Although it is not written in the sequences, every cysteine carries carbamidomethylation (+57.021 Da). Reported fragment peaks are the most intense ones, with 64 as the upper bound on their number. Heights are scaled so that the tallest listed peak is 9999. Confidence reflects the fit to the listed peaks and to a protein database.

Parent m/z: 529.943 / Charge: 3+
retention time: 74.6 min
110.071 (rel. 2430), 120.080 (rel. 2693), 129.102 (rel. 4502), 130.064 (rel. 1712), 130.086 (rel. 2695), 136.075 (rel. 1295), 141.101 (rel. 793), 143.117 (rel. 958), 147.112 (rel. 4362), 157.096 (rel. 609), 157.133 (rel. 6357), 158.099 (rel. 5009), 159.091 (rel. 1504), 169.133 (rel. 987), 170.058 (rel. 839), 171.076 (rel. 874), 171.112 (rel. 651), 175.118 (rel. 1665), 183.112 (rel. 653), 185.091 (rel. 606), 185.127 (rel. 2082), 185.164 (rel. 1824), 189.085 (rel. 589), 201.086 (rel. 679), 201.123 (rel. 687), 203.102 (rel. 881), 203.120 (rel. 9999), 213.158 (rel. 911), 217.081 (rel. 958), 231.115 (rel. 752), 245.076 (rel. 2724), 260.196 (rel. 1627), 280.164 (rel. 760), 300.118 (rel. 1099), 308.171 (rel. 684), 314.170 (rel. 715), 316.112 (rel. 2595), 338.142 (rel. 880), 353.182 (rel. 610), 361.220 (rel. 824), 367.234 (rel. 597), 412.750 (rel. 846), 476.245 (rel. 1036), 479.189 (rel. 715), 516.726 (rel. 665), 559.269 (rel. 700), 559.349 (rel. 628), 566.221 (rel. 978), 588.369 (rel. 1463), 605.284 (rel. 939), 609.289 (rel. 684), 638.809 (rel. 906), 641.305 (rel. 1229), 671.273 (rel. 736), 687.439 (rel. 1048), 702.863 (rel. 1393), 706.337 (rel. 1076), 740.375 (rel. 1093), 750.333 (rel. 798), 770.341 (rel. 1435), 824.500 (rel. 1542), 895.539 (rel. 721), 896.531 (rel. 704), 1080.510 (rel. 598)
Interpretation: MVDEAFAHVAASVLK
Probability: 99%
Theoretical neutral mass: 1586.8127 Da; Explained intensity: 39%; Cleavages seen: 7 of 14; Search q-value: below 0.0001; From protein: Peptidase M24 (NITMOv2_0188, A0A0K2G6Q5); Location: 172-186; Organism: Nitrospira moscoviensis
Ions assigned: 110.071 (imm. H), 120.080 (imm. F), 129.102 (y1-H2O), 130.086 (y1-NH3), 147.112 (y1), 203.120 (a2), 231.115 (b2), 260.196 (y2), 316.112 (int(DEA)), 412.750 (y8++), 588.369 (y6), 687.439 (y7), 824.500 (y8), 895.539 (y9)
Another precursor seems to contribute: GHLFDAVVALSGCDK/3 at m/z 530.26, with 308.171 (b3), 479.189 (y4), 566.221 (y5), 641.305 (b6), 740.375 (b7)

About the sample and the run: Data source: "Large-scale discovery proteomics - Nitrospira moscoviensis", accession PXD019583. The sample derives from Nitrospira moscoviensis. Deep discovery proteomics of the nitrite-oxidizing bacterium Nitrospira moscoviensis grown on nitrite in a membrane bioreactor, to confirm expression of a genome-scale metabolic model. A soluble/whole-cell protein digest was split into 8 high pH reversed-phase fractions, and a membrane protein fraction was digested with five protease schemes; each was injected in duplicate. Sample conditions: run type: fraction series; strain: M-1; genome: NZ_CP011801.1; material: cells; medium: NOB mineral salts medium with nitrite; setting: membrane bioreactor, steady state; extract: soluble protein fraction, high pH reversed-phase fractionated; fraction: high pH fraction 6. Enzymatic digestion was performed using trypsin. Acquisition instrument: Q Exactive.